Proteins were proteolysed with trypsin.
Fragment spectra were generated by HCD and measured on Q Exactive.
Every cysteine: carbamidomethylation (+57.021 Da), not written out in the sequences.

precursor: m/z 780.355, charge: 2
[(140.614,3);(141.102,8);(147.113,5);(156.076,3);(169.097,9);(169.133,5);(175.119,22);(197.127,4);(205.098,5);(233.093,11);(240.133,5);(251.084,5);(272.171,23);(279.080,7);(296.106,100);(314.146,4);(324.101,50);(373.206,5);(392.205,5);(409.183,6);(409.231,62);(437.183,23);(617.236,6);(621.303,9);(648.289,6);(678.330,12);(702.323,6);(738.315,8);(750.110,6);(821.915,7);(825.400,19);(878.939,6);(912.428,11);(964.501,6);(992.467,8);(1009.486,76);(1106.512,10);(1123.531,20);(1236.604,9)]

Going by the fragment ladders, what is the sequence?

The precursor ion at m/z 780.355 carries charge 2+, so its neutral mass is 1558.695 Da.

We read the y series from the C-terminus, starting from water plus a proton (19.018):
y1 175.119: +156.101 = R
y2 272.171: +97.052 = P
y3 409.231: +137.060 = H
y5 621.303: +212.072 = a gap (could be D + P, in either order)
y6 678.330: +57.027 = G
y7 825.400: +147.070 = F
y8 912.428: +87.028 = S
y9 1009.486: +97.058 = P
y10 1123.531: +114.045 = N
y11 1236.604: +113.073 = L/I
From the final y ion to the full peptide (MH+): 323.10 = a gap (could be C(+57.02) + Y, in either order)

From a start of one proton (1.007), the b ions read from the N-terminal end:
b2 324.101: +323.094 = a gap (could be C(+57.02) + Y, in either order)
b3 437.183: +113.082 = L/I
b5 648.289: +211.106 = a gap (could be N + P, in either order)

Together the steps give [323.094 Da]LNPSFG[212.072 Da]HPR, with each open stretch written as its mass. I and L are not distinguished.

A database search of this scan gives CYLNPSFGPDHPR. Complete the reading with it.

323.094 Da is C[Carbamidomethyl]Y, whose residues add up to 323.094.
212.072 Da is PD, whose residues add up to 212.080.
Total: 1558.699 Da calculated, 1558.695 Da from the precursor.

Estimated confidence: firm, 99%
Annotated peaks:
175.119	y1
272.171	y2
409.231	y3
621.303	y5
678.330	y6
825.400	y7
912.428	y8
1009.486	y9
1123.531	y10
1236.604	y11
324.101	b2
437.183	b3
648.289	b5
392.205	y3-NH3
992.467	y9-NH3
1106.512	y10-NH3
296.106	a2
409.183	a3
205.098	int. FG